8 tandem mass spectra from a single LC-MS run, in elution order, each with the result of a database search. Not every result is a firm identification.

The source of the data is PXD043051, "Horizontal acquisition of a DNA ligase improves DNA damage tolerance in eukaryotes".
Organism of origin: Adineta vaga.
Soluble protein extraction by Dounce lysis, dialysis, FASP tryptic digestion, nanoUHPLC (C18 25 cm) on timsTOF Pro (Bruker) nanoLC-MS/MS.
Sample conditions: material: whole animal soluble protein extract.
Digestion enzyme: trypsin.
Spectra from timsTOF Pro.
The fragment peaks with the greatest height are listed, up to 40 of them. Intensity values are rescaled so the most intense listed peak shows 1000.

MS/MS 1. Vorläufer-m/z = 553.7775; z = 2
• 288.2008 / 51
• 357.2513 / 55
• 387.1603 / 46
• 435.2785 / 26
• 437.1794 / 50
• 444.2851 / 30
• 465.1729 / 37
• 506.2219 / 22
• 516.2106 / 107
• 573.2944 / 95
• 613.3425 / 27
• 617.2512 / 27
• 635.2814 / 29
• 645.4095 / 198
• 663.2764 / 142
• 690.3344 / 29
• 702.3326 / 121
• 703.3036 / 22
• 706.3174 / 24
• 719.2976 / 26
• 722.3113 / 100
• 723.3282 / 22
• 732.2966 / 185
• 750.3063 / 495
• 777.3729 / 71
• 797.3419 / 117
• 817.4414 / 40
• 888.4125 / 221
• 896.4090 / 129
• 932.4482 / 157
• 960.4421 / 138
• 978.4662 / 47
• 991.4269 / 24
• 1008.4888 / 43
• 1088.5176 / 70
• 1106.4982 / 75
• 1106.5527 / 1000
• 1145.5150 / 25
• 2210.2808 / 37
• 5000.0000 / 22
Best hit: RDDEFSPLK, 90%
Modifications: none
Mass error: +0.1 ppm
Intensity explained: 59%
Observed mass: 1105.540 Da
Peak assignments:
• 288.2008 / 51 ?
• 357.2513 / 55 y3
• 387.1603 / 46 b3
• 435.2785 / 26 ?
• 437.1794 / 50 ?
• 444.2851 / 30 y4
• 465.1729 / 37 ?
• 506.2219 / 22 ?
• 516.2106 / 107 b4
• 573.2944 / 95 ?
• 613.3425 / 27 ?
• 617.2512 / 27 ?
• 635.2814 / 29 a5
• 645.4095 / 198 ?
• 663.2764 / 142 b5
• 690.3344 / 29 ?
• 702.3326 / 121 ?
• 703.3036 / 22 ?
• 706.3174 / 24 ?
• 719.2976 / 26 ?
• 722.3113 / 100 a6
• 723.3282 / 22 ?
• 732.2966 / 185 b6-18
• 750.3063 / 495 b6
• 777.3729 / 71 ?
• 797.3419 / 117 ?
• 817.4414 / 40 ?
• 888.4125 / 221 ?
• 896.4090 / 129 ?
• 932.4482 / 157 y8-18
• 960.4421 / 138 b8
• 978.4662 / 47 ?
• 991.4269 / 24 ?
• 1008.4888 / 43 ?
• 1088.5176 / 70 ?
• 1106.4982 / 75 ?
• 1106.5527 / 1000 precursor
• 1145.5150 / 25 ?
• 2210.2808 / 37 ?
• 5000.0000 / 22 ?

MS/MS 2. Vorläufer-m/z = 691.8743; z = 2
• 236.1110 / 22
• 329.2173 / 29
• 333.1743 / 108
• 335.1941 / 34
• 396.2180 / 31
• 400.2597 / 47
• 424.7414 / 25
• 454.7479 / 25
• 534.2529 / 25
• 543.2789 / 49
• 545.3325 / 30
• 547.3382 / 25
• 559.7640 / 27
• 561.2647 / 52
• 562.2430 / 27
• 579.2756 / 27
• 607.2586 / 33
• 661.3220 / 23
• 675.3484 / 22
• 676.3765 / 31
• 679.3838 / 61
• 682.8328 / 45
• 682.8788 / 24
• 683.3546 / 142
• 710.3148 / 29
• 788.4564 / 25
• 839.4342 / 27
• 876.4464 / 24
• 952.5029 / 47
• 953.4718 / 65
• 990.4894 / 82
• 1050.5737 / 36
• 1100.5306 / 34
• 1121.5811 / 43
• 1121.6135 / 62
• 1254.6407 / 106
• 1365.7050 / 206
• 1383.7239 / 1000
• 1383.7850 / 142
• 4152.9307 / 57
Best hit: KTLANYM(+15.99)LVADK, 60% / something unlisted, 40%
Observed mass: 1381.734 Da
Peak assignments:
• 236.1110 / 22 ?
• 329.2173 / 29 ?
• 333.1743 / 108 y3
• 335.1941 / 34 ?
• 396.2180 / 31 ?
• 400.2597 / 47 ?
• 424.7414 / 25 ?
• 454.7479 / 25 ?
• 534.2529 / 25 ?
• 543.2789 / 49 ?
• 545.3325 / 30 y5
• 547.3382 / 25 ?
• 559.7640 / 27 ?
• 561.2647 / 52 ?
• 562.2430 / 27 ?
• 579.2756 / 27 ?
• 607.2586 / 33 ?
• 661.3220 / 23 ?
• 675.3484 / 22 y6-17
• 676.3765 / 31 ?
• 679.3838 / 61 ?
• 682.8328 / 45 ?
• 682.8788 / 24 precursor-18^2
• 683.3546 / 142 precursor-17^2
• 710.3148 / 29 ?
• 788.4564 / 25 ?
• 839.4342 / 27 ?
• 876.4464 / 24 ?
• 952.5029 / 47 ?
• 953.4718 / 65 ?
• 990.4894 / 82 ?
• 1050.5737 / 36 b9
• 1100.5306 / 34 ?
• 1121.5811 / 43 ?
• 1121.6135 / 62 b10
• 1254.6407 / 106 y11
• 1365.7050 / 206 ?
• 1383.7239 / 1000 ?
• 1383.7850 / 142 ?
• 4152.9307 / 57 ?

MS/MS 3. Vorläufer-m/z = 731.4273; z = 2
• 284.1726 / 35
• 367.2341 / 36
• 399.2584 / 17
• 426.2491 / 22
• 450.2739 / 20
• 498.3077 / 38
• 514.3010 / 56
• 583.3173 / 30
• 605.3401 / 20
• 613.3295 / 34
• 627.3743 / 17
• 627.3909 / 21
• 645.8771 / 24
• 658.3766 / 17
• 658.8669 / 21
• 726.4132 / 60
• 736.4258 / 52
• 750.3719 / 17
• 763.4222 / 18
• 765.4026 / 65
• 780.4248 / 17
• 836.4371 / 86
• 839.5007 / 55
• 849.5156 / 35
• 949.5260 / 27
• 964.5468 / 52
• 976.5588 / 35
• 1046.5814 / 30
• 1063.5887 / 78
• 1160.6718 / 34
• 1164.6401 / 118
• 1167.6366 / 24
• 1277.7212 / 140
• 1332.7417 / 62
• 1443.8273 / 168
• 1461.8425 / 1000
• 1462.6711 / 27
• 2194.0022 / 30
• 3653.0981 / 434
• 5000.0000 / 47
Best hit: AILTTHLVDTIHK, 65% / AILTTHVLDTIHK, 35%
Two adjacent residues could be the other way round.
Observed mass: 1460.840 Da
Peak assignments for the leading candidate:
• 284.1726 / 35 y2
• 367.2341 / 36 ?
• 399.2584 / 17 b4
• 426.2491 / 22 ?
• 450.2739 / 20 ?
• 498.3077 / 38 y4
• 514.3010 / 56 ?
• 583.3173 / 30 ?
• 605.3401 / 20 ?
• 613.3295 / 34 y5
• 627.3743 / 17 ?
• 627.3909 / 21 ?
• 645.8771 / 24 ?
• 658.3766 / 17 b12^2
• 658.8669 / 21 ?
• 726.4132 / 60 ?
• 736.4258 / 52 ?
• 750.3719 / 17 ?
• 763.4222 / 18 ?
• 765.4026 / 65 ?
• 780.4248 / 17 ?
• 836.4371 / 86 ?
• 839.5007 / 55 ?
• 849.5156 / 35 b8
• 949.5260 / 27 ?
• 964.5468 / 52 b9
• 976.5588 / 35 ?
• 1046.5814 / 30 ?
• 1063.5887 / 78 y9
• 1160.6718 / 34 b11-18
• 1164.6401 / 118 y10
• 1167.6366 / 24 ?
• 1277.7212 / 140 y11
• 1332.7417 / 62 ?
• 1443.8273 / 168 ?
• 1461.8425 / 1000 precursor
• 1462.6711 / 27 ?
• 2194.0022 / 30 ?
• 3653.0981 / 434 ?
• 5000.0000 / 47 ?

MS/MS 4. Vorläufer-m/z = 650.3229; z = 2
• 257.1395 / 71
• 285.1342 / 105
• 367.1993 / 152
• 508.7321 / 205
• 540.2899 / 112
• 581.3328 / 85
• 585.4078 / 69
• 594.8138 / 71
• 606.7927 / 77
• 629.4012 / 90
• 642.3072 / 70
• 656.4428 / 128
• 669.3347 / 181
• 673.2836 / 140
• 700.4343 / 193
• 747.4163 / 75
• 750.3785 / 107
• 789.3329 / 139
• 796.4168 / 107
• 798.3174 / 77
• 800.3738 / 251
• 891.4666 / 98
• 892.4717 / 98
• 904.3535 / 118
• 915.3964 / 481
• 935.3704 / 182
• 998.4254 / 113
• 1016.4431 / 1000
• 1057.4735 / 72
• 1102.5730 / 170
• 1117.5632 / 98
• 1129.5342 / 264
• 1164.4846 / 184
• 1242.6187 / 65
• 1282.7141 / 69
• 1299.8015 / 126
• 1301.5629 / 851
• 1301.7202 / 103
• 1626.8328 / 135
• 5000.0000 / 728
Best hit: GLISEMEHLDR, 98%
Modifications: none
Mass error: +1.8 ppm
Intensity explained: 28%
Observed mass: 1298.631 Da
Peak assignments:
• 257.1395 / 71 ?
• 285.1342 / 105 ?
• 367.1993 / 152 ?
• 508.7321 / 205 y8^2
• 540.2899 / 112 y4
• 581.3328 / 85 ?
• 585.4078 / 69 ?
• 594.8138 / 71 ?
• 606.7927 / 77 ?
• 629.4012 / 90 ?
• 642.3072 / 70 ?
• 656.4428 / 128 ?
• 669.3347 / 181 y5
• 673.2836 / 140 ?
• 700.4343 / 193 ?
• 747.4163 / 75 ?
• 750.3785 / 107 ?
• 789.3329 / 139 ?
• 796.4168 / 107 ?
• 798.3174 / 77 ?
• 800.3738 / 251 y6
• 891.4666 / 98 ?
• 892.4717 / 98 ?
• 904.3535 / 118 ?
• 915.3964 / 481 ?
• 935.3704 / 182 ?
• 998.4254 / 113 ?
• 1016.4431 / 1000 y8
• 1057.4735 / 72 ?
• 1102.5730 / 170 ?
• 1117.5632 / 98 ?
• 1129.5342 / 264 y9
• 1164.4846 / 184 ?
• 1242.6187 / 65 y10
• 1282.7141 / 69 ?
• 1299.8015 / 126 ?
• 1301.5629 / 851 ?
• 1301.7202 / 103 ?
• 1626.8328 / 135 ?
• 5000.0000 / 728 ?

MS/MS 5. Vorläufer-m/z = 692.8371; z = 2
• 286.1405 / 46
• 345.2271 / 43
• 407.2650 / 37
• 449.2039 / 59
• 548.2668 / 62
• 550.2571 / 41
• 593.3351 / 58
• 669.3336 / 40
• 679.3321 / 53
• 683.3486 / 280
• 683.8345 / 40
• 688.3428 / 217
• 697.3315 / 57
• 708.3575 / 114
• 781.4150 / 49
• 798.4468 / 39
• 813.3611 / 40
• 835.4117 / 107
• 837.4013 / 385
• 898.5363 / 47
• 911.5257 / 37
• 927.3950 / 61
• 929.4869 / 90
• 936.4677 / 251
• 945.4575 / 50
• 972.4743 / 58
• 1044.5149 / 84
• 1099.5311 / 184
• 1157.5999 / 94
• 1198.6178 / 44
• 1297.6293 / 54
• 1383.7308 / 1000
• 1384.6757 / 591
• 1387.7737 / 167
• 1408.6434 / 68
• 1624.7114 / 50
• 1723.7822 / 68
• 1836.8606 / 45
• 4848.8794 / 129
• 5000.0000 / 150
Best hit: SPIDHFPMDGIR, 85% / something unlisted, 15%
Modifications: none
Mass error: -0.6 ppm
Intensity explained: 14%
Observed mass: 1383.660 Da
Peak assignments:
• 286.1405 / 46 ?
• 345.2271 / 43 y3
• 407.2650 / 37 ?
• 449.2039 / 59 ?
• 548.2668 / 62 ?
• 550.2571 / 41 b5
• 593.3351 / 58 ?
• 669.3336 / 40 a6
• 679.3321 / 53 b6-18
• 683.3486 / 280 ?
• 683.8345 / 40 precursor-18^2
• 688.3428 / 217 y6
• 697.3315 / 57 b6
• 708.3575 / 114 ?
• 781.4150 / 49 ?
• 798.4468 / 39 ?
• 813.3611 / 40 ?
• 835.4117 / 107 y7
• 837.4013 / 385 ?
• 898.5363 / 47 ?
• 911.5257 / 37 ?
• 927.3950 / 61 ?
• 929.4869 / 90 ?
• 936.4677 / 251 ?
• 945.4575 / 50 ?
• 972.4743 / 58 y8
• 1044.5149 / 84 ?
• 1099.5311 / 184 ?
• 1157.5999 / 94 ?
• 1198.6178 / 44 ?
• 1297.6293 / 54 y11
• 1383.7308 / 1000 ?
• 1384.6757 / 591 ?
• 1387.7737 / 167 ?
• 1408.6434 / 68 ?
• 1624.7114 / 50 ?
• 1723.7822 / 68 ?
• 1836.8606 / 45 ?
• 4848.8794 / 129 ?
• 5000.0000 / 150 ?

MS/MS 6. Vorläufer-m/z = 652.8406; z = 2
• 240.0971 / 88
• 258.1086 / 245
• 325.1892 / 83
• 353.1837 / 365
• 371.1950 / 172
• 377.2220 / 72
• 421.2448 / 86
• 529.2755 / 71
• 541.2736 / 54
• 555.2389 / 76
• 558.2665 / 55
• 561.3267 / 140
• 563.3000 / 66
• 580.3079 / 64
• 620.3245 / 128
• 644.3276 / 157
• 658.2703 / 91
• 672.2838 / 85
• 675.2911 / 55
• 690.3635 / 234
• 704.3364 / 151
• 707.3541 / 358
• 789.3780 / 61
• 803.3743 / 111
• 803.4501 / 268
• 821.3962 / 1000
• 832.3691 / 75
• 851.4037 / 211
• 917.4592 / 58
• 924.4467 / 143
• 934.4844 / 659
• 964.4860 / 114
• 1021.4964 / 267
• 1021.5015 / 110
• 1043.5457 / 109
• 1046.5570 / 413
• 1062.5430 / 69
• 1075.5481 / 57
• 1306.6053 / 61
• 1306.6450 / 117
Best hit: ELQMLEATIEK, 90%
Modifications: none
Mass error: -2.1 ppm
Intensity explained: 31%
Observed mass: 1303.667 Da
Peak assignments:
• 240.0971 / 88 ?
• 258.1086 / 245 ?
• 325.1892 / 83 ?
• 353.1837 / 365 b3-18
• 371.1950 / 172 b3
• 377.2220 / 72 ?
• 421.2448 / 86 ?
• 529.2755 / 71 ?
• 541.2736 / 54 ?
• 555.2389 / 76 ?
• 558.2665 / 55 ?
• 561.3267 / 140 y5
• 563.3000 / 66 ?
• 580.3079 / 64 ?
• 620.3245 / 128 ?
• 644.3276 / 157 precursor-17^2
• 658.2703 / 91 ?
• 672.2838 / 85 ?
• 675.2911 / 55 ?
• 690.3635 / 234 y6
• 704.3364 / 151 ?
• 707.3541 / 358 ?
• 789.3780 / 61 ?
• 803.3743 / 111 ?
• 803.4501 / 268 y7
• 821.3962 / 1000 ?
• 832.3691 / 75 ?
• 851.4037 / 211 ?
• 917.4592 / 58 y8-17
• 924.4467 / 143 ?
• 934.4844 / 659 y8
• 964.4860 / 114 ?
• 1021.4964 / 267 ?
• 1021.5015 / 110 ?
• 1043.5457 / 109 ?
• 1046.5570 / 413 ?
• 1062.5430 / 69 y9
• 1075.5481 / 57 ?
• 1306.6053 / 61 ?
• 1306.6450 / 117 ?

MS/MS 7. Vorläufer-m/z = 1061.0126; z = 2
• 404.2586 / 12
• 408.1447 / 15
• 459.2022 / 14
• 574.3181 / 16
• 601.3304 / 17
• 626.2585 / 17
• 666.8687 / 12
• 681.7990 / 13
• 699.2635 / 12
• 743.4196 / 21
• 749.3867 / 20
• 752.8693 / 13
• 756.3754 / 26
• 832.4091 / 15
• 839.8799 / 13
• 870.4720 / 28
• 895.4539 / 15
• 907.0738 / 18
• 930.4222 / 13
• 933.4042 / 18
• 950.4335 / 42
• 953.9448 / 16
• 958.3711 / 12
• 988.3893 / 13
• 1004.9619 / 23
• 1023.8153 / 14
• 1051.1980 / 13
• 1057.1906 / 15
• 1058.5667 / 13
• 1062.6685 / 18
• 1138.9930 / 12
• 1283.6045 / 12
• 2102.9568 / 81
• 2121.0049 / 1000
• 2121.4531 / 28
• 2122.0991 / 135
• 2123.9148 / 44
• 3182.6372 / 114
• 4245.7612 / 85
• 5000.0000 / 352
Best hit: TIDLWLKWDQC(+57.02)EETRK, 60% / something unlisted, 40%
Observed mass: 2120.011 Da
Peak assignments:
• 404.2586 / 12 y3
• 408.1447 / 15 ?
• 459.2022 / 14 ?
• 574.3181 / 16 ?
• 601.3304 / 17 ?
• 626.2585 / 17 ?
• 666.8687 / 12 ?
• 681.7990 / 13 y10-17^2
• 699.2635 / 12 ?
• 743.4196 / 21 ?
• 749.3867 / 20 ?
• 752.8693 / 13 ?
• 756.3754 / 26 ?
• 832.4091 / 15 ?
• 839.8799 / 13 ?
• 870.4720 / 28 ?
• 895.4539 / 15 ?
• 907.0738 / 18 ?
• 930.4222 / 13 ?
• 933.4042 / 18 y7-17
• 950.4335 / 42 y7
• 953.9448 / 16 y14^2
• 958.3711 / 12 ?
• 988.3893 / 13 ?
• 1004.9619 / 23 ?
• 1023.8153 / 14 ?
• 1051.1980 / 13 ?
• 1057.1906 / 15 ?
• 1058.5667 / 13 ?
• 1062.6685 / 18 ?
• 1138.9930 / 12 ?
• 1283.6045 / 12 ?
• 2102.9568 / 81 ?
• 2121.0049 / 1000 ?
• 2121.4531 / 28 ?
• 2122.0991 / 135 ?
• 2123.9148 / 44 ?
• 3182.6372 / 114 ?
• 4245.7612 / 85 ?
• 5000.0000 / 352 ?

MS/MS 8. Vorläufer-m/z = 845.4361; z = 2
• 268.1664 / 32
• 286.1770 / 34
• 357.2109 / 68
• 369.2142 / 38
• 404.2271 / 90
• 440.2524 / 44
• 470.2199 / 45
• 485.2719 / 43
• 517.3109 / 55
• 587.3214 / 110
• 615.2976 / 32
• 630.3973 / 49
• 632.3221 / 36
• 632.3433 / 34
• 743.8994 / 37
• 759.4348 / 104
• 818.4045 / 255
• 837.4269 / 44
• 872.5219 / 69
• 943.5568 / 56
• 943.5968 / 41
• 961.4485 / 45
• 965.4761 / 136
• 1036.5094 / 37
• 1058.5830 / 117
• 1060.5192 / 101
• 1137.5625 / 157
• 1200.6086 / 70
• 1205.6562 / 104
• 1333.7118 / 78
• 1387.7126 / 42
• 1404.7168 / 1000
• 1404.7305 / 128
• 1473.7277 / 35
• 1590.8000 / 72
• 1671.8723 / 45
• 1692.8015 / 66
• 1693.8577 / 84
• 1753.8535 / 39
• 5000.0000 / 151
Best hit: VWPGITAFPDFTNPK, 90%
Modifications: none
Mass error: +0.8 ppm
Intensity explained: 49%
Observed mass: 1688.858 Da
Peak assignments:
• 268.1664 / 32 internal-PGI
• 286.1770 / 34 ?
• 357.2109 / 68 ?
• 369.2142 / 38 internal-PGIT
• 404.2271 / 90 ?
• 440.2524 / 44 internal-PGITA
• 470.2199 / 45 ?
• 485.2719 / 43 ?
• 517.3109 / 55 ?
• 587.3214 / 110 internal-PGITAF
• 615.2976 / 32 ?
• 630.3973 / 49 ?
• 632.3221 / 36 ?
• 632.3433 / 34 ?
• 743.8994 / 37 ?
• 759.4348 / 104 ?
• 818.4045 / 255 y7
• 837.4269 / 44 ?
• 872.5219 / 69 ?
• 943.5568 / 56 ?
• 943.5968 / 41 ?
• 961.4485 / 45 ?
• 965.4761 / 136 y8
• 1036.5094 / 37 y9
• 1058.5830 / 117 ?
• 1060.5192 / 101 ?
• 1137.5625 / 157 y10
• 1200.6086 / 70 ?
• 1205.6562 / 104 ?
• 1333.7118 / 78 ?
• 1387.7126 / 42 ?
• 1404.7168 / 1000 y13
• 1404.7305 / 128 ?
• 1473.7277 / 35 ?
• 1590.8000 / 72 y14
• 1671.8723 / 45 ?
• 1692.8015 / 66 ?
• 1693.8577 / 84 ?
• 1753.8535 / 39 ?
• 5000.0000 / 151 ?
Likely interfering peptide: SVVAQFDAIELITQR, 2+, precursor 845.46. Ions: b3 286.18; b4 357.21; y3 404.23; b5 485.27; y4 517.31; y5 630.40; b6 632.34; y6 759.43; y7 872.52; y8 943.56; y9 1058.58; y10 1205.66; y11 1333.71